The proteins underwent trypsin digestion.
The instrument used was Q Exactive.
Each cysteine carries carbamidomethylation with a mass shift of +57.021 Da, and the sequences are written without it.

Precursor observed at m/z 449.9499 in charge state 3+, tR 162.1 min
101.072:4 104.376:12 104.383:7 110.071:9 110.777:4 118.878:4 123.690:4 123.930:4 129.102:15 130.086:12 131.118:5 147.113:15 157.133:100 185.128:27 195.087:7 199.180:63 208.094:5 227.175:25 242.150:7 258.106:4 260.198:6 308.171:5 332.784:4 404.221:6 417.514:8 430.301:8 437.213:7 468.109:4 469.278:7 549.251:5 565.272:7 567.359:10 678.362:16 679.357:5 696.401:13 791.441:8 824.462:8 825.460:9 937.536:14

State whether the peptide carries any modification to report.
No, none to report.

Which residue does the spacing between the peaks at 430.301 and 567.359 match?
Subtraction gives 137.058, which matches the residue mass of histidine (H) (137.059).

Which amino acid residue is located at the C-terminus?
The residue is lysine (K).

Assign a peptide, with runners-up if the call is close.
{"ALLLLQEHGLIK": "99%"}

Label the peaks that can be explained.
{"147.11": "y1", "260.20": "y2", "430.30": "y4", "567.36": "y5", "696.40": "y6", "824.46": "y7", "937.54": "y8", "469.28": "y8^2", "185.13": "b2", "129.10": "y1-18", "130.09": "y1-17", "404.22": "y7-17^2", "157.13": "a2", "195.09": "internal HG", "199.18": "internal LL-28", "227.18": "internal LL", "242.15": "internal LQ", "258.11": "internal QE", "308.17": "internal HGL", "437.21": "internal EHGL", "101.07": "imm. Q", "110.07": "imm. H", "825.46": "y7+i"}

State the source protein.
Lipoprotein (L490_3984, A0ABR4RAB7), residues 141 to 152.

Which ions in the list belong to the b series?
b2.

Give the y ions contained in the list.
y1, y2, y4, y5, y6, y7 and y8.

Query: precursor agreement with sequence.
The expected m/z is 449.9501, making the error -0.5 ppm.